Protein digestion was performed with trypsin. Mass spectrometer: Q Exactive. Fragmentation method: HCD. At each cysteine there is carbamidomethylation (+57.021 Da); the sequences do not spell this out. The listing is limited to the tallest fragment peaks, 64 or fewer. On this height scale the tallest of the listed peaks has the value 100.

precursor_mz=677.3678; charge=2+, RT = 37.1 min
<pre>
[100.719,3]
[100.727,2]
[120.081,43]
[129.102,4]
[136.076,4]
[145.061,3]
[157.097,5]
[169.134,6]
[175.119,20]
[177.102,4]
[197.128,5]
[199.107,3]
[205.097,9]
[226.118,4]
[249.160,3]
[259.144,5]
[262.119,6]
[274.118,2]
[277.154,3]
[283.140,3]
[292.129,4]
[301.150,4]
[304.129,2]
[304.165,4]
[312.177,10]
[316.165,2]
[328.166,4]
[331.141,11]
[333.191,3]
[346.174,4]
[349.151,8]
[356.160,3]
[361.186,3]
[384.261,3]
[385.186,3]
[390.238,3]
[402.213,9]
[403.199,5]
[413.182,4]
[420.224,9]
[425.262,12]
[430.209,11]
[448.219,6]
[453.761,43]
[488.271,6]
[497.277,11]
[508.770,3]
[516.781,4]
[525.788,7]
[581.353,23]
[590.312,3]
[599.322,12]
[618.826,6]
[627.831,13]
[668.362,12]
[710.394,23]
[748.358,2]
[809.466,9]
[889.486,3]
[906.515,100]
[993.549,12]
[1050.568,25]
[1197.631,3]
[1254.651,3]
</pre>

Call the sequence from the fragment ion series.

For the precursor at m/z 677.3678 in charge state 2+, the neutral mass is 1352.721 Da.

y series, C-terminal residue first, counted from water plus a proton (19.018):
y1 175.119: +156.101 = R
y2 312.177: +137.058 = H
y3 425.262: +113.085 = L/I
y 581.353: +156.091 = a gap, perhaps R, or G + V
y 710.394: +129.041 = E
y 809.466: +99.072 = V
y 906.515: +97.049 = P
y 993.549: +87.034 = S
y 1050.568: +57.019 = G
y 1197.631: +147.063 = F
y 1254.651: +57.020 = G
Beyond the last y ion, up to the whole peptide (MH+): 99.08 = V

The b ions, taken from the N-terminus, build up from a proton (1.007):
b 157.097: +156.090 = a gap, perhaps R, or G + V
b 304.165: +147.068 = F
b 361.186: +57.021 = G
b 448.219: +87.033 = S

What the steps support is VGFGSPVE<156.091>LHR; they leave the rest open. Any L could be I.

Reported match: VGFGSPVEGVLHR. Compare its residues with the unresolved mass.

Gap 156.091 -> GV (156.090)
Peptide mass: 1352.720 Da (calculated).

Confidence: 0.99
Annotated peaks:
| m/z | ion |
|---|---|
| 175.119 | y1+ |
| 312.177 | y2+ |
| 425.262 | y3+ |
| 581.353 | y5+ |
| 710.394 | y6+ |
| 809.466 | y7+ |
| 906.515 | y8+ |
| 453.761 | y8++ |
| 993.549 | y9+ |
| 497.277 | y9++ |
| 1050.568 | y10+ |
| 525.788 | y10++ |
| 1197.631 | y11+ |
| 599.322 | y11++ |
| 1254.651 | y12+ |
| 627.831 | y12++ |
| 157.097 | b2+ |
| 304.165 | b3+ |
| 361.186 | b4+ |
| 448.219 | b5+ |
| 590.312 | b12++ |
| 889.486 | y8-NH3+ |
| 488.271 | y9-H2O++ |
| 516.781 | y10-H2O++ |
| 618.826 | y12-H2O++ |
| 430.209 | b5-H2O+ |
| 129.102 | a2+ |
| 333.191 | a4+ |
| 420.224 | a5+ |
| 668.362 | parent-H2O++ |
| 145.061 | internal-GS |
| 169.134 | internal-PV-CO |
| 177.102 | internal-GF-CO |
| 197.128 | internal-PV |
| 205.097 | internal-GF |
| 262.119 | internal-GFG |
| 274.118 | internal-FGS-H2O |
| 292.129 | internal-FGS |
| 349.151 | internal-GFGS |
| 120.081 | Imm-F |